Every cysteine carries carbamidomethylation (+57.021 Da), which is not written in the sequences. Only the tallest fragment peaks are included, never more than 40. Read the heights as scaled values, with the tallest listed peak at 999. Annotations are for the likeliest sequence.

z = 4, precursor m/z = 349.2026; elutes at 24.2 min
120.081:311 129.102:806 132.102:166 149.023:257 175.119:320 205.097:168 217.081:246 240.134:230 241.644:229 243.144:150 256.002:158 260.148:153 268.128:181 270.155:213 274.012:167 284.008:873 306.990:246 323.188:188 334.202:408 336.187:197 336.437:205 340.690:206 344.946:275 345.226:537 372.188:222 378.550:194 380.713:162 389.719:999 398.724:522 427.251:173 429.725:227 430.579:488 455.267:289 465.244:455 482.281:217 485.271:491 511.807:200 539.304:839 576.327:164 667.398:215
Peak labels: 175.119 y1, 241.644 y4^2+, 243.144 b2, 270.155 y5^2+, 334.202 y6^2+, 344.946 p-NH3^4+, 345.226 y3, 372.188 b3, 389.719 y7-H2O^2+, 398.724 y7^2+, 427.251 y11^3+, 455.267 y8^2+, 482.281 y4, 485.271 b4, 511.807 y9^2+, 539.304 y5, 576.327 y10^2+, 667.398 y6
Candidate sequences:
- NKELIEKGHGIR - 99%
Backbone bonds with an ion: 10 of 11 | Order taken from the database: G10-I11

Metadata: In terms of species, the sample is from Homo sapiens. Ions fragmented via HCD.